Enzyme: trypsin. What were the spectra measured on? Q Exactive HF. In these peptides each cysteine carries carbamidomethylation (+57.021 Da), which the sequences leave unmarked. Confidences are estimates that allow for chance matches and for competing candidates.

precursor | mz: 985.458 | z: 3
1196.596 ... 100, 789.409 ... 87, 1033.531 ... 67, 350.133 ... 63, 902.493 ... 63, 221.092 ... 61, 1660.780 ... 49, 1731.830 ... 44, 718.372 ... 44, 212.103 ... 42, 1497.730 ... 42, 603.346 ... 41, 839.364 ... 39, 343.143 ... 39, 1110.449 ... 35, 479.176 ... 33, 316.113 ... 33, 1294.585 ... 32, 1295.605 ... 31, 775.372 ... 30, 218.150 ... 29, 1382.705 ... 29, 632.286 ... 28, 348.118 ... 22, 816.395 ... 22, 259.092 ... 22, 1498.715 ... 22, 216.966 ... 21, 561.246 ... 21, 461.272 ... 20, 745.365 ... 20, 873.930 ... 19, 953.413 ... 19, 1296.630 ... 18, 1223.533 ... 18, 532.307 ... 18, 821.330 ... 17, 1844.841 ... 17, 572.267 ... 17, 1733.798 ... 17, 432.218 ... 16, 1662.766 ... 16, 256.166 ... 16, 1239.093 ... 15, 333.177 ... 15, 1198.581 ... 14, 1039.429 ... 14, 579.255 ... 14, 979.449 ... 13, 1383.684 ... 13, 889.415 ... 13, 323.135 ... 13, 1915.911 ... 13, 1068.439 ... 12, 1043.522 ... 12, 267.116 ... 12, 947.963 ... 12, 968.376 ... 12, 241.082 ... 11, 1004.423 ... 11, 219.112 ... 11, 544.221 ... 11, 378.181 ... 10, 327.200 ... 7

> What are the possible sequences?
YGEEPNMFAALAYDSVYMIADAAKDAK
Posterior probability: 99%

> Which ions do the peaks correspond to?
int. PN	212.103
y2	218.150
int. FA	219.112
b2	221.092
int. EE-H2O	241.082
int. AAL	256.166
int. EE	259.092
int. GEE	316.113
int. AALA	327.200
y3	333.177
int. PNM	343.143
b3	350.133
y4	461.272
b4	479.176
y5	532.307
int. PNMFA	561.246
y6	603.346
int. PNMFAA	632.286
y7	718.372
y8	789.409
y9	902.493
b8	968.376
precursor-H2O^3+	979.449
y10	1033.531
b9	1039.429
b10	1110.449
y11	1196.596
b11	1223.533
b12	1294.585
y13	1382.705
y14	1497.730
y15	1660.780
y16	1731.830
y18	1915.911

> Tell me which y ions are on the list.
y2, y3, y4, y5, y6, y7, y8, y9, y10, y11, y13, y14, y15, y16 and y18.

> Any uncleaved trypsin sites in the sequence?
The missed-cleavage count is 1, with no cut after K24.

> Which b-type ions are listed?
b2, b3, b4, b8, b9, b10, b11 and b12.